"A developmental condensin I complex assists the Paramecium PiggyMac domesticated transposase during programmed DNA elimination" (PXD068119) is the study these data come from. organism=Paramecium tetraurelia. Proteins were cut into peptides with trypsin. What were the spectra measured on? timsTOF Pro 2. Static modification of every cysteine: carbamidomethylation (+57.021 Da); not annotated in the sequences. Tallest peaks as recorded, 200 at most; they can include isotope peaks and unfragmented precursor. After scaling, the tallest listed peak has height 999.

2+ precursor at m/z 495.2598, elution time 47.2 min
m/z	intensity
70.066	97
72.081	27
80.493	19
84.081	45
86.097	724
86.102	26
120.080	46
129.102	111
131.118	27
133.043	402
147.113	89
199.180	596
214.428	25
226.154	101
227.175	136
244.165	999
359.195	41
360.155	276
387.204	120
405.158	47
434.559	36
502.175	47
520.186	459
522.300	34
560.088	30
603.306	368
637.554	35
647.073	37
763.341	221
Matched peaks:
mz,ion
147.113,y1 +K
244.165,y2 +P
359.195,y3 +D
603.306,y5 +PF
763.341,y6 +C
227.175,b2 +LL
387.204,b3 +C
129.102,y1-H2O
226.154,y2-H2O
199.180,a2
360.155,PFD internal
405.158,CPF internal
520.186,CPFD internal
70.066,P immonium
84.081,K-NH3 immonium
86.097,L/I immonium
120.080,F immonium
133.043,C(cam) immonium
Shortlist:
  LLCPFDPK 95%
Modified residues: only the fixed ones
Monoisotopic mass: 988.5052 Da
Precursor error: -0.1 ppm
Explained intensity: 93%
Bonds covered: 5 of 7
Residues whose order the peaks leave open: P4-F5